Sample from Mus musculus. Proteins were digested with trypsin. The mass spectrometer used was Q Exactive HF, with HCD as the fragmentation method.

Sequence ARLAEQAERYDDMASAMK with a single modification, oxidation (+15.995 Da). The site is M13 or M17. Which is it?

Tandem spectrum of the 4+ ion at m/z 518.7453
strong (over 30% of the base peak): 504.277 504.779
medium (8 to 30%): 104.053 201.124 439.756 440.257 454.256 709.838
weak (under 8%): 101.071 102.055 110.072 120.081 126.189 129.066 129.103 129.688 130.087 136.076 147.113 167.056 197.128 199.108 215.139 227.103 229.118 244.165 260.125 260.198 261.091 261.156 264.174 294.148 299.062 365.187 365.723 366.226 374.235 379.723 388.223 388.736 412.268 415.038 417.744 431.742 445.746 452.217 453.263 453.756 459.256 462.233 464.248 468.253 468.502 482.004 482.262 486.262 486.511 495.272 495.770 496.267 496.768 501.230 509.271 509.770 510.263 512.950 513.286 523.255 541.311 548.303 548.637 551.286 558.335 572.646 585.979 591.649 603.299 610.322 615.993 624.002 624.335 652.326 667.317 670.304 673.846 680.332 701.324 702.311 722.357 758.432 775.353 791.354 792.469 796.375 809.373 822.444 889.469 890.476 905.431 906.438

The peptide is ARLAEQAERYDDMASAM[+15.9949]K; the site is M17. Take y4 at 452.217, y5 at 523.255 and b13++ at 775.353: this evidence fits M17 and not M13.

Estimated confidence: 99%
Marked peaks: 147.11 is y1 | 294.15 is y2 | 365.19 is y3 | 452.22 is y4 | 523.26 is y5 | 702.31 is y12++ | 412.27 is b4 | 541.31 is b5 | 513.29 is b9++ | 652.33 is b11++ | 709.84 is b12++ | 775.35 is b13++ | 129.10 is y1-H2O | 130.09 is y1-NH3 | 388.22 is y4-CH4SO | 459.26 is y5-CH4SO | 670.30 is y12-CH4SO++ | 504.28 is b9-H2O++ | 701.32 is b12-NH3++ | 101.07 is immonium Q | 102.06 is immonium E | 104.05 is immonium M | 136.08 is immonium Y